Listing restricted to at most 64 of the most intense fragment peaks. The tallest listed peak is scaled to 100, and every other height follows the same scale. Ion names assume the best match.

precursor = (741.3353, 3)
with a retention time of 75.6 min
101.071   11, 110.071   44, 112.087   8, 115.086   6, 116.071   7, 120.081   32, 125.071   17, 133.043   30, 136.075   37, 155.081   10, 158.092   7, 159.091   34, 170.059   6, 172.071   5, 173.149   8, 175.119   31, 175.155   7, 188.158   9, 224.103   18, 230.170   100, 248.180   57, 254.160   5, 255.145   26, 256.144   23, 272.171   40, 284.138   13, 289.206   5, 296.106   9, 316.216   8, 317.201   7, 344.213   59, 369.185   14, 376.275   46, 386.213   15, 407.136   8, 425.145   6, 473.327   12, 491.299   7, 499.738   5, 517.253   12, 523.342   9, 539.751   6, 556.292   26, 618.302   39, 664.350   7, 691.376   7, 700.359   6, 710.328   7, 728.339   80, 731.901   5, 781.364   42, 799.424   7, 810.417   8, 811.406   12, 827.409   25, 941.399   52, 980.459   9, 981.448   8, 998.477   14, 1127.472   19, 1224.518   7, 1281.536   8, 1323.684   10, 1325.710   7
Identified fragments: 112.087 -> imm. R-NH3 | 133.043 -> imm. C(cam) | 136.075 -> imm. Y | 155.081 -> internal GP | 158.092 -> y1-NH3 | 159.091 -> imm. W | 172.071 -> internal NG | 175.119 -> y1 | 230.170 -> tag ion | 254.160 -> y2-H2O | 255.145 -> y2-NH3 | 256.144 -> internal PW-CO | 272.171 -> y2 | 284.138 -> internal PW | 316.216 -> a1 | 344.213 -> b1 | 369.185 -> y3-NH3 | 386.213 -> y3 | 407.136 -> internal C[+57.0215]YT-H2O | 425.145 -> internal C[+57.0215]YT | 517.253 -> y4 | 556.292 -> b3 | 618.302 -> y5 | 710.328 -> b5-H2O | 728.339 -> b5 | 781.364 -> y6 | 827.409 -> b6 | 941.399 -> y7 | 980.459 -> b8-H2O | 981.448 -> b8-NH3 | 998.477 -> b8 | 1127.472 -> y8 | 1224.518 -> y9 | 1281.536 -> y10
Call: [+229.1629]-NPDGDVNGPWC[+57.0215]YTMNPR, near certain
PTMs: a TMT 6/10/11-plex tag on the N-terminus and carbamidomethylation on C11
Error: -1.9 ppm
Share of listed intensity explained: 68%
Backbone bonds with an ion: 14 of 16
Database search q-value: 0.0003
From protein: Plasminogen (PLG, P06868)
Protein positions: 537-553
Organism: Bos taurus
Observed mass: 2220.984 Da
Residues whose order the peaks leave open: P2-D3, G4-D5

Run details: Derived from Bos taurus. The study asks how the plasma proteome of dairy cows changes during the transition from late pregnancy to early lactation, and whether it differs between over-conditioned (high body condition score) and normal cows. Plasma from 5 cows per group at days -49, +7 and +21 relative to calving was measured by TMT 10plex quantitative proteomics, with a pooled internal standard in each plex. Sample details: strain: Holstein; material: blood plasma. Proteins were subjected to digestion with trypsin. MS instrument: Q Exactive Plus.